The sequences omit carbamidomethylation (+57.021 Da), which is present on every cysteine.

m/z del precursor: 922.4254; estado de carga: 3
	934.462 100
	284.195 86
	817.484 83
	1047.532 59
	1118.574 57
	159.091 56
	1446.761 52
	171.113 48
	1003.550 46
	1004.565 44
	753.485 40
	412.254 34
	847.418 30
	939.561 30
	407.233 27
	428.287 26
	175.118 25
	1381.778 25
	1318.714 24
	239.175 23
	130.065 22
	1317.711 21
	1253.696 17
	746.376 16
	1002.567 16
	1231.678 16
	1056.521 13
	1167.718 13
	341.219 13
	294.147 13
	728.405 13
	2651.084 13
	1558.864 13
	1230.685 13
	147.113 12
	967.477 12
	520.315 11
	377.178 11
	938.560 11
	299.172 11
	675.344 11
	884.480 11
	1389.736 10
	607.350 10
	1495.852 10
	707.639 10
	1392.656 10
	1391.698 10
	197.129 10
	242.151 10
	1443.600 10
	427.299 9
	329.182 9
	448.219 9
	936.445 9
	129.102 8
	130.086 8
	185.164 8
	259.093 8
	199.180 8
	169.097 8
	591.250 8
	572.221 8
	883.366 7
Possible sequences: {"QISGVDDQGWCGASWAISTAQVASDR": 0.90}
Error: +1.2 ppm; Share of listed intensity explained: 31%; Bonds covered: 12 of 25; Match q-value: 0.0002; Measured neutral mass: 2764.254 Da; Order not fixed by the main ion series: Q1-I2, G4-A13, S14-W15, Q21-V22, S24-D25
Ion assignments:
	934.462 100 (y9)
	284.195 86 (unassigned)
	817.484 83 (unassigned)
	1047.532 59 (y10)
	1118.574 57 (y11)
	159.091 56 (immonium W)
	1446.761 52 (unassigned)
	171.113 48 (unassigned)
	1003.550 46 (unassigned)
	1004.565 44 (unassigned)
	753.485 40 (unassigned)
	412.254 34 (unassigned)
	847.418 30 (y8)
	939.561 30 (unassigned)
	407.233 27 (unassigned)
	428.287 26 (unassigned)
	175.118 25 (y1)
	1381.778 25 (unassigned)
	1318.714 24 (unassigned)
	239.175 23 (unassigned)
	130.065 22 (unassigned)
	1317.711 21 (unassigned)
	1253.696 17 (unassigned)
	746.376 16 (y7)
	1002.567 16 (unassigned)
	1231.678 16 (unassigned)
	1056.521 13 (unassigned)
	1167.718 13 (unassigned)
	341.219 13 (unassigned)
	294.147 13 (unassigned)
	728.405 13 (unassigned)
	2651.084 13 (unassigned)
	1558.864 13 (unassigned)
	1230.685 13 (unassigned)
	147.113 12 (unassigned)
	967.477 12 (unassigned)
	520.315 11 (unassigned)
	377.178 11 (y3)
	938.560 11 (unassigned)
	299.172 11 (int. AQV)
	675.344 11 (y6)
	884.480 11 (unassigned)
	1389.736 10 (unassigned)
	607.350 10 (unassigned)
	1495.852 10 (unassigned)
	707.639 10 (unassigned)
	1392.656 10 (unassigned)
	1391.698 10 (y13)
	197.129 10 (unassigned)
	242.151 10 (b2)
	1443.600 10 (b14-H2O)
	427.299 9 (unassigned)
	329.182 9 (b3)
	448.219 9 (y4)
	936.445 9 (unassigned)
	129.102 8 (unassigned)
	130.086 8 (unassigned)
	185.164 8 (unassigned)
	259.093 8 (unassigned)
	199.180 8 (unassigned)
	169.097 8 (unassigned)
	591.250 8 (unassigned)
	572.221 8 (unassigned)
	883.366 7 (b9-NH3)

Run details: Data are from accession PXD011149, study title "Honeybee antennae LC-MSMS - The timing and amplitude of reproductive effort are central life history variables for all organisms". Taxonomy: Apis mellifera. Digestion enzyme: trypsin. MS used: Q Exactive.